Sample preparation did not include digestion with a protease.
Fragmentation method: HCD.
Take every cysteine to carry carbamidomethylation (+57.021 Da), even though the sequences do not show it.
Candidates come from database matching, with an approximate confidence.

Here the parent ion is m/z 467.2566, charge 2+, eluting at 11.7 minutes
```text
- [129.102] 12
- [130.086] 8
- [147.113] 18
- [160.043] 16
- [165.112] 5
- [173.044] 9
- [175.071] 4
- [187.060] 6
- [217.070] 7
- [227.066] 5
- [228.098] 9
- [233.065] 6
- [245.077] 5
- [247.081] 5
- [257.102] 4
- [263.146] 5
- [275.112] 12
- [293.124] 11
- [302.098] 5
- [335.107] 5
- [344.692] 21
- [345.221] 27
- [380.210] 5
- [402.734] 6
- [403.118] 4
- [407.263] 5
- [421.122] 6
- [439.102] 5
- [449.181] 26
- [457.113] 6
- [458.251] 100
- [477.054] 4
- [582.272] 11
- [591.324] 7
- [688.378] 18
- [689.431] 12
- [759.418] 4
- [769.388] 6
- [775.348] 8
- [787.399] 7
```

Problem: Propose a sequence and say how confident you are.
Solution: EDGPKFLK
Probability correct: 99%

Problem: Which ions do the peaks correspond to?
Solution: y1-H2O (129.102); y1-NH3 (130.086); y1 (147.113); b2-H2O (227.066); b2 (245.077); b3 (302.098); y6²⁺ (345.221); y7²⁺ (402.734); y3 (407.263); parent-H2O²⁺ (458.251); y6 (689.431); b7-H2O (769.388); b7 (787.399)